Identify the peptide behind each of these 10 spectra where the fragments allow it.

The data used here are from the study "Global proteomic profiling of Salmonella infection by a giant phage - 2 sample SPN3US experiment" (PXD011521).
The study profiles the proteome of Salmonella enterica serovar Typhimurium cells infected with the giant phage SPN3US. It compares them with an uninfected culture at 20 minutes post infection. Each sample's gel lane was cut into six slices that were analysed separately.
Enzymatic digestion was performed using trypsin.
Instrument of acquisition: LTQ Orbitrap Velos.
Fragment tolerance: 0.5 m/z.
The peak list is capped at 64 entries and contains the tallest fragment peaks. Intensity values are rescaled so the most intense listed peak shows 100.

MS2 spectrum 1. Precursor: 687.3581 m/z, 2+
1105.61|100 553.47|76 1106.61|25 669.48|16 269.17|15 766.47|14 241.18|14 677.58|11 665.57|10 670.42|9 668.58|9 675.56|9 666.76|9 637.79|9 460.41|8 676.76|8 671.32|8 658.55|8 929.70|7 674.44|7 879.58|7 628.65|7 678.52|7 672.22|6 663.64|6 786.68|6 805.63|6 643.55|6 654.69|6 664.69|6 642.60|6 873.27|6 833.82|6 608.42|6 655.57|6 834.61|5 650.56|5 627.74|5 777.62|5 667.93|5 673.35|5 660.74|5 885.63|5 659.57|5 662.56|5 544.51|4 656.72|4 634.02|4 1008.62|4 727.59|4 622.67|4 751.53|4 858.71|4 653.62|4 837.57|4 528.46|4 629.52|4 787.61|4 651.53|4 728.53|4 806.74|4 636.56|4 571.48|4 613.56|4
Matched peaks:
- 665.57: y(5)
- 766.47: y(6)
- 879.58: y(7)
- 1008.62: y(8)
- 1105.61: y(9)
- 553.47: y(9) 2+
- 269.17: b(2)
- 608.42: b(5)
- 241.18: a(2)
- 1106.61: y(9) isotope
Matches: {"[+26.0157]-ELPELTEEFIK": "70%"}

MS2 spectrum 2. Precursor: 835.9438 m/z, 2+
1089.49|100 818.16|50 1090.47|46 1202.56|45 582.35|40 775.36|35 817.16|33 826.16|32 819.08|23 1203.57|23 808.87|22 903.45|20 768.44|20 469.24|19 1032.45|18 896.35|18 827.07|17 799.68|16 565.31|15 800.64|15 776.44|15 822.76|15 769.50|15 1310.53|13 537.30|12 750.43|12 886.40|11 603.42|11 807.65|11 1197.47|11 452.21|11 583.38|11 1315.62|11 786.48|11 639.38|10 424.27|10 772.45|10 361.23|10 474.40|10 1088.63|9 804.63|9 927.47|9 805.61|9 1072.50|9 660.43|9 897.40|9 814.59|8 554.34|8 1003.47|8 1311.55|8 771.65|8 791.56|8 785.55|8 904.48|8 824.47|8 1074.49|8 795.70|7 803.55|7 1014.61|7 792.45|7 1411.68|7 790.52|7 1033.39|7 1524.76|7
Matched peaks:
- 361.23: y(3)
- 474.40: y(4)
- 603.42: y(5)
- 660.43: y(6)
- 775.36: y(7)
- 903.45: y(8)
- 1032.45: y(9)
- 1089.49: y(10)
- 1202.56: y(11)
- 1315.62: y(12)
- 807.65: y(15) 2+
- 469.24: b(5)
- 582.35: b(6)
- 639.38: b(7)
- 768.44: b(8)
- 896.35: b(9)
- 1197.47: b(12)
- 1310.53: b(13)
- 1524.76: b(15)
- 886.40: y(8)-NH3
- 1014.61: y(9)-H2O
- 1072.50: y(10)-NH3
- 452.21: b(5)-NH3
- 565.31: b(6)-NH3
- 750.43: b(8)-H2O
- 554.34: a(6)
- 583.38: b(6) isotope
- 776.44: y(7) isotope
- 897.40: b(9) isotope
- 904.48: y(8) isotope
- 1033.39: y(9) isotope
- 1090.47: y(10) isotope
- 1203.57: y(11) isotope
- 1311.55: b(13) isotope
Matches: {"GGQLLLGEQN[+0.9840]GELTLK": "98%"}

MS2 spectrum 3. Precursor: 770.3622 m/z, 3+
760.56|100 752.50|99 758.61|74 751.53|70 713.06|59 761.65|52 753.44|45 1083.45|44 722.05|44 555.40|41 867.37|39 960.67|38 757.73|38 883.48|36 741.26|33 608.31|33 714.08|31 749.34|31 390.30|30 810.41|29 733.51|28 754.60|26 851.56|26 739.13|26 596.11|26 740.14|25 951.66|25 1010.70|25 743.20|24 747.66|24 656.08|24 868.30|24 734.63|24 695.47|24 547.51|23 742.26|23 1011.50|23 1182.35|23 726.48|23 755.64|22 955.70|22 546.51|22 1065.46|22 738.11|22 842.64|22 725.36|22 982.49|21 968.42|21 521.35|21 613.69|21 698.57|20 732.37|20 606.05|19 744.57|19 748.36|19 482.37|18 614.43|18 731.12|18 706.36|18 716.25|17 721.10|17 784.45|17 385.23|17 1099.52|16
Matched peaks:
- 390.30: y(4)
- 521.35: y(5)
- 608.31: y(6)
- 695.47: y(7)
- 810.41: y(8)
- 867.37: y(9)
- 968.42: y(10)
- 1083.45: y(11)
- 748.36: y(15) 2+
- 385.23: b(3)
- 482.37: b(4)
- 722.05: b(12) 2+
- 851.56: b(15) 2+
- 960.67: b(17) 2+
- 1065.46: y(11)-H2O
- 713.06: b(12)-H2O 2+
- 868.30: y(9) isotope
Matches: {"RVEPW[+31.9898]NVTLVDTGDSSMTGGR": "80%"}

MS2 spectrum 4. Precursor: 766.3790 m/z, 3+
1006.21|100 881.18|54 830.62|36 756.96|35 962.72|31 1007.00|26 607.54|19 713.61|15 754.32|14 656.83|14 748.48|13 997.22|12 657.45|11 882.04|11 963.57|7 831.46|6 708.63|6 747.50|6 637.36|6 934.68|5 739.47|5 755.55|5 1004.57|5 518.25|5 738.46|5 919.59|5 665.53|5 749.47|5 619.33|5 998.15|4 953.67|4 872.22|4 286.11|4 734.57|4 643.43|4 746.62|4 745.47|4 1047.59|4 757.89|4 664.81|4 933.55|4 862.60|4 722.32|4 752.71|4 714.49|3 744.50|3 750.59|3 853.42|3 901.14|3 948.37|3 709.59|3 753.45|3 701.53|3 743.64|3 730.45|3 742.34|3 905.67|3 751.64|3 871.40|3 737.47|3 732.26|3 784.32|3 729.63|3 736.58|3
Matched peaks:
- 607.54: y(11) 2+
- 656.83: y(12) 2+
- 713.61: y(13) 2+
- 756.96: y(14) 2+
- 830.62: y(15) 2+
- 881.18: y(16) 2+
- 962.72: y(17) 2+
- 1006.21: y(18) 2+
- 286.11: b(3)
- 637.36: b(6)
- 784.32: b(7)
- 871.40: b(8)
- 997.22: y(18)-H2O 2+
- 853.42: b(8)-H2O
Matches: {"DGISYTFSIVPNALGKDDEVR with an M+1 precursor": "25%", "DGISYTFSIVPN[+0.9840]ALGKDDEVR": "15%"}

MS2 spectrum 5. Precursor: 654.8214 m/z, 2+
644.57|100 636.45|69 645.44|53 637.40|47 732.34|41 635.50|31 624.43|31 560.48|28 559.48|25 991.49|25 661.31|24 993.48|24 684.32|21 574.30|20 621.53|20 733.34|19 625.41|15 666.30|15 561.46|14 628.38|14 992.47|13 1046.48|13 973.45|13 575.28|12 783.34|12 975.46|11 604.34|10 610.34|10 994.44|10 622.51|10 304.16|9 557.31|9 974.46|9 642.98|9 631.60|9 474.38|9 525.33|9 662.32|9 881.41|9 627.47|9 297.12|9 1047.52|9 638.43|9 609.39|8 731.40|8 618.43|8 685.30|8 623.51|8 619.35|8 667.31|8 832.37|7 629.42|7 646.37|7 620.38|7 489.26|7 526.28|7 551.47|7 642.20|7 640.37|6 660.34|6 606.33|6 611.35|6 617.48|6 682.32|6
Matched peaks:
- 489.26: y(4)
- 604.34: y(5)
- 661.31: y(6)
- 732.34: y(7)
- 1046.48: y(10)
- 574.30: b(5)
- 557.31: b(5)-NH3
- 684.32: b(7)-H2O
- 644.57: prec-H2O 2+
- 662.32: y(6) isotope
- 733.34: y(7) isotope
- 1047.52: y(10) isotope
Matches: {"C[+57.0215]VSNIAGDGEKR with an M+3 precursor": "65%"}

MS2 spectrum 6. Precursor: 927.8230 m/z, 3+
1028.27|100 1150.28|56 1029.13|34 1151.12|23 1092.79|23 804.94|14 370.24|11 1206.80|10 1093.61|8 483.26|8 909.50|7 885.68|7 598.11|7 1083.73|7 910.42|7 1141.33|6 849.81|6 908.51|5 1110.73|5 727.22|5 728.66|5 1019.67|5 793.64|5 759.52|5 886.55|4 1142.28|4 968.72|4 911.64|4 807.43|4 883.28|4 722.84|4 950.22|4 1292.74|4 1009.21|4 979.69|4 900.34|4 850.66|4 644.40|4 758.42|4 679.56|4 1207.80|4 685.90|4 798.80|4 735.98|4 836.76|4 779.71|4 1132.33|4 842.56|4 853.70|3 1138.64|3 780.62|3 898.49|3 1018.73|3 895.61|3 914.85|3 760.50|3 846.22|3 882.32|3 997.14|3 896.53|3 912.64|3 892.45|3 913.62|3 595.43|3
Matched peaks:
- 595.43: y(5)
- 807.43: y(7)
- 679.56: y(12) 2+
- 735.98: y(13) 2+
- 793.64: y(14) 2+
- 885.68: y(16) 2+
- 1028.27: y(19) 2+
- 1092.79: y(20) 2+
- 1150.28: y(21) 2+
- 1206.80: y(22) 2+
- 804.94: y(22) 3+
- 370.24: b(3)
- 483.26: b(4)
Matches: {"C[+39.9949]LLLDEPTSALDIAHQVDVLALVHR": "70%"}

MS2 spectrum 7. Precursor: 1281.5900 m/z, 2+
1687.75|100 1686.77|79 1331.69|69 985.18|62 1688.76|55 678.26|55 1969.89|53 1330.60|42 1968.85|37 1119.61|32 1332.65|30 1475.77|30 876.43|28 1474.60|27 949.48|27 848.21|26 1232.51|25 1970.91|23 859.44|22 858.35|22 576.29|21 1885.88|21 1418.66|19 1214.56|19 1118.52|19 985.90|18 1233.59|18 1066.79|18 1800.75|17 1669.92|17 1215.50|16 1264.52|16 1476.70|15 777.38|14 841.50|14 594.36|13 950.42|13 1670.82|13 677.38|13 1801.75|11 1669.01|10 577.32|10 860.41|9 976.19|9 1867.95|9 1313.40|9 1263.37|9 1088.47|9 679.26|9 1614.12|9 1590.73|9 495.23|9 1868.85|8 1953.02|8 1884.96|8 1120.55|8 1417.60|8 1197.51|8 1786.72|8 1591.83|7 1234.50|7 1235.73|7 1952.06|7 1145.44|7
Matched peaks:
- 576.29: y(5)
- 677.38: y(6)
- 1118.52: y(11)
- 1233.59: y(12)
- 1330.60: y(13)
- 1417.60: y(14)
- 1474.60: y(15)
- 1686.77: y(17)
- 1800.75: y(18)
- 1968.85: y(20)
- 985.18: y(20) 2+
- 1066.79: y(21) 2+
- 594.36: b(5)
- 876.43: b(8)
- 1088.47: b(10)
- 1145.44: b(11)
- 1232.51: b(12)
- 1786.72: b(18)
- 1885.88: b(19)
- 1952.06: y(20)-NH3
- 858.35: b(8)-H2O
- 859.44: b(8)-NH3
- 1214.56: b(12)-H2O
- 1969.89: b(20)-NH3
- 1687.75: a(17)
- 577.32: y(5) isotope
- 860.41: b(8)-NH3 isotope
- 1234.50: y(12) isotope
- 1475.77: y(15) isotope
- 1801.75: y(18) isotope
- 1953.02: y(20)-NH3 isotope
- 1970.91: b(20)-NH3 isotope
Matches: {"VTETYPANPN[+0.9840]GSPDGITAVTTENGR": "60%", "VTETYPANPNGSPDGITAVTTEN[+0.9840]GR": "30%"}
Same sequence; the site is what is uncertain.

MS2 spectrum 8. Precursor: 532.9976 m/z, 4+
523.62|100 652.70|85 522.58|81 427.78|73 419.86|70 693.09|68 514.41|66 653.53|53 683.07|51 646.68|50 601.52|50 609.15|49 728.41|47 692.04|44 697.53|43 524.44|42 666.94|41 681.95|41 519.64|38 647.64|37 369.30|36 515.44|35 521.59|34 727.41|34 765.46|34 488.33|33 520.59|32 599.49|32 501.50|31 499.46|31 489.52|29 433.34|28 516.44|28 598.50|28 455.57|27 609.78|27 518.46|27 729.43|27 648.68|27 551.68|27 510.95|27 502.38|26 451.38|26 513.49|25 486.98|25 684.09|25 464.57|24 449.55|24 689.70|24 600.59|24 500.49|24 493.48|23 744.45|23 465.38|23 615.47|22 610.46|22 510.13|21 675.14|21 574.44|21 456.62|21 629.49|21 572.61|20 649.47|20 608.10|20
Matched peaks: none
Matches: no peptide assigned

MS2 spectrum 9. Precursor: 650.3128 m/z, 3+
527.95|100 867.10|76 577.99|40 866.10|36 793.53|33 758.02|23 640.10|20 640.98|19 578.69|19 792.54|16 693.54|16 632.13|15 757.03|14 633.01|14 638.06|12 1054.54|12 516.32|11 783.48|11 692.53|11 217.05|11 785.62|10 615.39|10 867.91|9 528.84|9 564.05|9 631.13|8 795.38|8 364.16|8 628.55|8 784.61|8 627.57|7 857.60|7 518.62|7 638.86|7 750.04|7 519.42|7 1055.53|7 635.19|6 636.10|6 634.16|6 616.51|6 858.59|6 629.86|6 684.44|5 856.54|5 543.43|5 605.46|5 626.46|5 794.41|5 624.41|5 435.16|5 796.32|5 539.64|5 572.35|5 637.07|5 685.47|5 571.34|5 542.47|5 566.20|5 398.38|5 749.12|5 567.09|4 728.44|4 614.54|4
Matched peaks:
- 615.39: y(5)
- 543.43: y(9) 2+
- 693.54: y(12) 2+
- 758.02: y(13) 2+
- 793.53: y(14) 2+
- 867.10: y(15) 2+
- 217.05: b(2)
- 364.16: b(3)
- 435.16: b(4)
- 632.13: b(11) 2+
- 564.05: b(10) 2+ or b(5)
- 578.69: y(10) 2+ or y(15) 3+
Matches: {"SEFAENDAYVHATP[+15.9949]LIR": "60%", "SEFAENDAYVH[+15.9949]ATPLIR": "5%"}
Same sequence; the site is what is uncertain.

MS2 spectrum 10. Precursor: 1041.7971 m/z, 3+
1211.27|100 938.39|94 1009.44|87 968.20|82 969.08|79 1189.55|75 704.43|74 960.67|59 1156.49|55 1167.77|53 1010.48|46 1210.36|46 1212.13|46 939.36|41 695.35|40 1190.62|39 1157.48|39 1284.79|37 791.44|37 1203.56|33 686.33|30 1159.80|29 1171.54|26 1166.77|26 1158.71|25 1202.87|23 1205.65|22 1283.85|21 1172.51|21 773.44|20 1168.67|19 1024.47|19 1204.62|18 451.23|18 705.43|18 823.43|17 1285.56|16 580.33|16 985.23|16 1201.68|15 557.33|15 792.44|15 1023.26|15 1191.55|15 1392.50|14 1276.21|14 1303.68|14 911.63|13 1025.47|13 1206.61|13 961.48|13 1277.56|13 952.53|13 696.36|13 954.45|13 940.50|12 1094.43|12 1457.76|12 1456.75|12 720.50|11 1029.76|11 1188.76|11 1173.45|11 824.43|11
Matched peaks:
- 451.23: y(3)
- 580.33: y(4)
- 1024.47: y(8)
- 1171.54: y(9)
- 695.35: y(11) 2+
- 968.20: y(16) 2+
- 1210.36: y(21) 2+
- 557.33: b(6)
- 704.43: b(7)
- 791.44: b(8)
- 1189.55: b(12)
- 1456.75: b(15)
- 1201.68: y(21)-H2O 2+
- 773.44: b(8)-H2O
- 705.43: b(7) isotope
- 792.44: b(8) isotope
- 1025.47: y(8) isotope
- 1172.51: y(9) isotope
- 1190.62: b(12) isotope
- 1457.76: b(15) isotope
Matches: {"GGDITLFSPSDVPGLYDAFFADQ[+0.9840]EEFER": "65%"}